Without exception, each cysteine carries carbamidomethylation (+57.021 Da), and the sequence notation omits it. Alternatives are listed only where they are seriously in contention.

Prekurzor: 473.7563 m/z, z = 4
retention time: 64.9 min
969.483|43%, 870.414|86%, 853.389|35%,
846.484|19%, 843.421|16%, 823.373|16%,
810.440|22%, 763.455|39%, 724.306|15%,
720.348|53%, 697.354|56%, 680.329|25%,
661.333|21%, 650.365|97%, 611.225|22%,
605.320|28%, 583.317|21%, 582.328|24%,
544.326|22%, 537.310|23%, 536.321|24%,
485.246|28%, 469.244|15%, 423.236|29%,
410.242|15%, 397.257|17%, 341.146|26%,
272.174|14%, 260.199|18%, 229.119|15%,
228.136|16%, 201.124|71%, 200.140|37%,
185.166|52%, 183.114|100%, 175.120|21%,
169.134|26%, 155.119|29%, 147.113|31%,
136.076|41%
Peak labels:
mz,ion
147.113,y1
260.199,y2
397.257,y3
544.326,y4
870.414,y7
969.483,y8
485.246,y8(2+)
229.119,b2
583.317,b5
697.354,b6
810.440,b7
853.389,y7-NH3
680.329,b6-NH3
201.124,a2
341.146,internal PEN
469.244,internal KPEN
Match: DLKPENILVD[Dehydrated]NDFHIK - 0.45; DLKPENILVDND[Dehydrated]FHIK - 0.45
From protein: Receptor-interacting serine/threonine-protein kinase 1 (RIPK1, Q13546) | Neutral mass: 1890.996 Da

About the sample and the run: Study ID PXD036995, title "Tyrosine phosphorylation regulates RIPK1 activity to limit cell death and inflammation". The sample material stems from Homo sapiens. Recorded for this sample: strain: HEK293T; material: cells; genotype: overexpression of Flag-tagged human RIPK1; treatment: anti-Flag pull-down of Flag-RIPK1; extract: anti-Flag immunoprecipitate, in-gel tryptic digest. Proteolysis was carried out with trypsin. Spectra from Orbitrap Fusion, fragmentation method HCD.